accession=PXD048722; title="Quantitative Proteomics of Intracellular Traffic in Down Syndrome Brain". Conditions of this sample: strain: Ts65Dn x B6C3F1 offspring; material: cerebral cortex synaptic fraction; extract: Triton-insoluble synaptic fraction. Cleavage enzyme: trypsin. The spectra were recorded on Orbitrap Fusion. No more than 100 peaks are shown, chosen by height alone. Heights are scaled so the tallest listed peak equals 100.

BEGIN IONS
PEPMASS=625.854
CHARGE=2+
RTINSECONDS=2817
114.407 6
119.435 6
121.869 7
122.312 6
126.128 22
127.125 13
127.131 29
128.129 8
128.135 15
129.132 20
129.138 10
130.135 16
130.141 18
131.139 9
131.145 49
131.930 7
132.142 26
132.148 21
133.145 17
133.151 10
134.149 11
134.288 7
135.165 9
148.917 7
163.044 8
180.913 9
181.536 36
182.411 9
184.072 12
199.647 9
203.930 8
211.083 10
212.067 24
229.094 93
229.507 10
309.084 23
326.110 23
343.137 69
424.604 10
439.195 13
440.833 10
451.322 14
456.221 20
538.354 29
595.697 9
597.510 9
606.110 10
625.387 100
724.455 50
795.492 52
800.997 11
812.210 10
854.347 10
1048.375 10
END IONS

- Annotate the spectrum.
  451.322 y1 +K[TMTpro], 538.354 y2 +S, 724.455 y4 +VS, 795.492 y5 +A, 229.094 b2 +NN, 343.137 b3 +N, 456.221 b4 +L, 211.083 b2-H2O, 212.067 b2-NH3, 326.110 b3-NH3, 439.195 b4-NH3, 126.128 reporter, 127.125 reporter, 127.131 reporter, 128.129 reporter, 128.135 reporter, 129.132 reporter, 129.138 reporter, 130.135 reporter, 130.141 reporter, 131.139 reporter, 131.145 reporter, 132.142 reporter, 132.148 reporter, 133.145 reporter, 133.151 reporter, 134.149 reporter

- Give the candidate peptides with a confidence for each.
  NNNLAVSSK[TMTpro], probability 99%

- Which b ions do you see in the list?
  b2, b3 and b4.

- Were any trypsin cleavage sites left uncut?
  None present.

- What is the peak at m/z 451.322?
  It is y1 at m/z 451.322: the last residue (K), charge 1+.

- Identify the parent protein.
  V-type proton ATPase subunit C 1 (Atp6v1c1, Q9Z1G3), residues 29 to 37.